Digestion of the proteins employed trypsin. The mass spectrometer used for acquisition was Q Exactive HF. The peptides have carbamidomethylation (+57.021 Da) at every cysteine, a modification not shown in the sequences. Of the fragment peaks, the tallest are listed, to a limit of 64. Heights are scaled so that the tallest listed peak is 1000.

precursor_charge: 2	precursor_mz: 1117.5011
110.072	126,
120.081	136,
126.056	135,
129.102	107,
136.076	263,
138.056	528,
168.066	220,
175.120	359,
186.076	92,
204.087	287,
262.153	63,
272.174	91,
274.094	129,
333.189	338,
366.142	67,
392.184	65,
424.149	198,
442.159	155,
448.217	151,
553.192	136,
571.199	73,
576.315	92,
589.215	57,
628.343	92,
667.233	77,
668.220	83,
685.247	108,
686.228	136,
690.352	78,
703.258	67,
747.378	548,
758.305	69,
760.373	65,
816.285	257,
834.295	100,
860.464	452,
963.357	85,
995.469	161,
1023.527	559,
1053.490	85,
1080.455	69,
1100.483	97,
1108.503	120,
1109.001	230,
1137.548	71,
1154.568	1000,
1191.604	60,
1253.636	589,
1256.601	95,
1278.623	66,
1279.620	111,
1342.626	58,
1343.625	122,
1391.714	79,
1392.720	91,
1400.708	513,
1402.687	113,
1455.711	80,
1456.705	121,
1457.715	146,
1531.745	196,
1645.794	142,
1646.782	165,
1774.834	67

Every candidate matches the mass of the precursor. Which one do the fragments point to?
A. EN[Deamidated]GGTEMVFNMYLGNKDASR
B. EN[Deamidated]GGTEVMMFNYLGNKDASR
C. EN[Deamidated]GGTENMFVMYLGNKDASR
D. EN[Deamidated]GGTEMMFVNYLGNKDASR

The peptide is EN[Deamidated]GGTENMFVMYLGNKDASR (C).

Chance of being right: 98%
Matched peaks: 1154.568 [y10] | 1253.636 [y11] | 1023.527 [y9] | 747.378 [y7] | 1400.708 [y12] | 860.464 [y8] | 175.120 [y1] | 333.189 [y3] | 136.076 [immonium Y] | 816.285 [b8-18] | 1109.001 [precursor-18^2+i] | 1531.745 [y13] | 995.469 [y18^2] | 442.159 [b5-18] | 448.217 [y4] | 1645.794 [y14] | 120.081 [immonium F] | 686.228 [b7-17] | 1108.503 [precursor-18^2] | 685.247 [b7-18] | 834.295 [b8] | 576.315 [y5] | 963.357 [b9-18] | 690.352 [y6] | 571.199 [b6-18] | 1137.548 [y10-17] | 703.258 [b7] | 1774.834 [y15] | 262.153 [y2] | 589.215 [b6]